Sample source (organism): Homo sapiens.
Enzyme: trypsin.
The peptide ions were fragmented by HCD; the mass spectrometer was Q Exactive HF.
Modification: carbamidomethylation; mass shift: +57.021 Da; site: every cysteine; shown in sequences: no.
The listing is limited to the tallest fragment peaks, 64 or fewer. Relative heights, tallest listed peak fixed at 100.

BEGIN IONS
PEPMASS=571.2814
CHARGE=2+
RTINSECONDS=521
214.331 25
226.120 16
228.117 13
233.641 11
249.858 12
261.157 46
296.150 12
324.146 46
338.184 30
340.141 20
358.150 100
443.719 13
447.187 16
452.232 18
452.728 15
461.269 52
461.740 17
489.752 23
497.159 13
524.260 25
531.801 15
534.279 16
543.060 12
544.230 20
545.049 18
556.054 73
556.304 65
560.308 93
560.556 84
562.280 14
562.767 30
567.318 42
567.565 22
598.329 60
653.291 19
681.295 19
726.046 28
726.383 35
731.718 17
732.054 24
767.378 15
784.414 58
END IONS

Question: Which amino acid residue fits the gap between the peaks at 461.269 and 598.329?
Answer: They sit 137.060 apart, and that matches histidine (H) (residue mass 137.059).

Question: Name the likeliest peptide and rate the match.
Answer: YGHWHK[Lactyl]NK
Match confidence: good, 85%

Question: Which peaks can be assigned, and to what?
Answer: 261.16 [y2+], 461.27 [y3+], 598.33 [y4+], 784.41 [y5+], 489.75 [y7++], 358.15 [b3+], 544.23 [b4+], 681.30 [b5+], 767.38 [y5-NH3+], 452.73 [y6-NH3++], 340.14 [b3-H2O+], 562.28 [precursor-H2O++], 562.77 [precursor-NH3++], 524.26 [int(WHK[Lactyl])]